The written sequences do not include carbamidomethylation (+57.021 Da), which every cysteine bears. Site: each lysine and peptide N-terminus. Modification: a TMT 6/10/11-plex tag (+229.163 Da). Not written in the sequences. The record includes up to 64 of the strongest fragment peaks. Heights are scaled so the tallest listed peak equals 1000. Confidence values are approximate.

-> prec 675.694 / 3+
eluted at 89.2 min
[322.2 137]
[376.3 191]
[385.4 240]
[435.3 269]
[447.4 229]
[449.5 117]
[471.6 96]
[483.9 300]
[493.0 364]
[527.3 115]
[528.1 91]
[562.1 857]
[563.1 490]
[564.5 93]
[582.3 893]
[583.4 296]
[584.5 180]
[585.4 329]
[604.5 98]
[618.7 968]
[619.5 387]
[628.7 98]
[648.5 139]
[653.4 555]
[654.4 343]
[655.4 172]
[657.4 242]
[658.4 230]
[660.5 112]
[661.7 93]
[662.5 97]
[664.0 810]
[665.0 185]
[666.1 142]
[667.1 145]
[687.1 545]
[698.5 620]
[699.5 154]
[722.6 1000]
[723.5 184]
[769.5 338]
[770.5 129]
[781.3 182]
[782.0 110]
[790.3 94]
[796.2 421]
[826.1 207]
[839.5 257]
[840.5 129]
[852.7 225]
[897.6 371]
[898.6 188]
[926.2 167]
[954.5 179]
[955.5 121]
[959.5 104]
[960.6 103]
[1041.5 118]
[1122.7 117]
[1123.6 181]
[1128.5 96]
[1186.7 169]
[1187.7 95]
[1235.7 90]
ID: ELLLAQSSDWAFIM(ox)R (99%)
Formula: C89[13C]4H146N21[15N]O26S; Calculated monoisotopic mass: 2024.0604 Da; Backbone bonds with an ion: 12 of 14; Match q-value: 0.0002; From protein: Uncharacterized protein (Synpcc7942_1889, Q31M00); Protein's organism: Synechococcus elongatus; Observed mass: 2024.060 Da
Fragment matches:
  722.6 b11++
  582.3 y4
  698.5 b4
  653.4 y5
  687.1 b10++
  796.2 b12++
  897.6 b6
  493.0 b7++
  769.5 b5
  585.4 b3
  483.9 b7-H2O++
  583.4 y4 isotope
  435.3 y3
  839.5 y6
  852.7 b13++
  898.6 b6 isotope
  954.5 y7
  1186.7 b9
  926.2 b14++
  699.5 b4 isotope
  322.2 y2
  840.5 y6 isotope
  770.5 b5 isotope
  955.5 y7 isotope
  1041.5 y8
  527.3 b8-H2O++
  628.7 y10++
  1128.5 y9
  1187.7 b9 isotope

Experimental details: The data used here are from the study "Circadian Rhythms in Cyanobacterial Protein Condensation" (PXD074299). Sampled organism(s): Synechococcus elongatus PCC 7942 = FACHB-805. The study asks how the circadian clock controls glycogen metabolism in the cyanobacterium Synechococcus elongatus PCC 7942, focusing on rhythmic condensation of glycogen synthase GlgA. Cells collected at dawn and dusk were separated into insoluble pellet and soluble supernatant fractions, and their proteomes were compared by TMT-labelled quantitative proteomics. Sample conditions: strain: PCC 7942; time: dawn; extract: soluble supernatant fraction. The protease used was trypsin. Fragment spectra were generated by CID and measured on Orbitrap Fusion Lumos. MS2 resolution: low (0.5 m/z tolerance).